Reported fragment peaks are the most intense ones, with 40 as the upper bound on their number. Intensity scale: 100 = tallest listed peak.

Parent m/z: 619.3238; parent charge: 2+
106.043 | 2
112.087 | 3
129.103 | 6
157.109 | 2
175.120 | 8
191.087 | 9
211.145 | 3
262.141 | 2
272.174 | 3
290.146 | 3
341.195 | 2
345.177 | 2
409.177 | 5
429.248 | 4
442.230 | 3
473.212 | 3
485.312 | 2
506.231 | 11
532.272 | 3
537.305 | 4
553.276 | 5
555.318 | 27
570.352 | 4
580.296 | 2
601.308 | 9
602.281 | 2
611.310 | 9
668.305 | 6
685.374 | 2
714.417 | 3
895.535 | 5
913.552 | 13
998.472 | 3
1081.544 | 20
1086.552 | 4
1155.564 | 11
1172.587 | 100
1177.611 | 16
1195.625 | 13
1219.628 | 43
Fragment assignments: 175.120 = y1 +R, 272.174 = y2 +P, 570.352 = y5 +AAR, 685.374 = y6 +D, 341.195 = b3 +SPR, 553.276 = b5 +PD, 668.305 = b6 +D, 532.272 = b10++, 157.109 = y1-H2O, 112.087 = imm(R-NH3)
Assignment: SPRPDDAARPR
Probability correct: 90%
Modifications: none
Chemical formula: C50H84N20O17
Calculated monoisotopic mass: 1236.6323 Da
Mass error: +0.6 ppm
Share of listed intensity explained: 10%
From protein: Universal stress protein (SRIMR7_37050, A0ABY3ZD89)
Residues: 137-147
Taxon: Streptomyces rimosus
Precursor neutral mass: 1236.633 Da
Order taken from the database: S1-R3, P4-D5, A7-R9

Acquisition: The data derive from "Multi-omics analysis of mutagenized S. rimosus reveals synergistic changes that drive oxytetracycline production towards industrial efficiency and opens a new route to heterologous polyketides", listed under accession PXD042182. Species sampled: Streptomyces rimosus subsp. rimosus. Recorded for this sample: material: cells. The digest was prepared with trypsin. Recorded on Q Exactive HF. Multiply charged fragments may be listed at their singly charged m/z, since the data were charge-deconvoluted.